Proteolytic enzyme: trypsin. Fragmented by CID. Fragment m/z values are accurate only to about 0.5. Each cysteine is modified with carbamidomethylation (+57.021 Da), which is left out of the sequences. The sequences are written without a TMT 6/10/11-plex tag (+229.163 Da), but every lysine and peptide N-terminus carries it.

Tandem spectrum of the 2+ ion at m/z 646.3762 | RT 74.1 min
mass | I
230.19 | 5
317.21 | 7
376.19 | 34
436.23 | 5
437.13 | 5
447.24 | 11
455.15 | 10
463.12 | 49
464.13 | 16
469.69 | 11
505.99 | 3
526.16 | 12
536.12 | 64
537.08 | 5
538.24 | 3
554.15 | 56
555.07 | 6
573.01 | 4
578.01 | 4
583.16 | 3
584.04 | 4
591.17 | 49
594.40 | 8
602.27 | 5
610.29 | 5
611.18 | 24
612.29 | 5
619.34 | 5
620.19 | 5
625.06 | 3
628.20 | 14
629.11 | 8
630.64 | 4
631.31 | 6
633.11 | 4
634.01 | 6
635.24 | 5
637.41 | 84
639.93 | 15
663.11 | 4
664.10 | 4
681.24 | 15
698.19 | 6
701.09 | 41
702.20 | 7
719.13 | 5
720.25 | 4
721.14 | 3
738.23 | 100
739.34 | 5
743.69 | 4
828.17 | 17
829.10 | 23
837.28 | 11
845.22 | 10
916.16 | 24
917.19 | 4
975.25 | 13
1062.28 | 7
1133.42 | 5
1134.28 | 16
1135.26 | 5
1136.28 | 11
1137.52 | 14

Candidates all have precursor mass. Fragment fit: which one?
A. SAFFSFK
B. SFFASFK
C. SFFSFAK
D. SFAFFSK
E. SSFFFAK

SFFSFAK, labeled C.

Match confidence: 0.99
Assignments: 376.19 y1 +K | 447.24 y2 +A | 594.40 y3 +F | 681.24 y4 +S | 828.17 y5 +F | 975.25 y6 +F | 317.21 b1 +S | 611.18 b3 +FF | 698.19 b4 +S | 845.22 b5 +F | 916.16 b6 +A | 663.11 y4-18 | 436.23 a2 | 583.16 a3 | 637.41 parent-18^2+ | 612.29 b3 13C | 917.19 b6 13C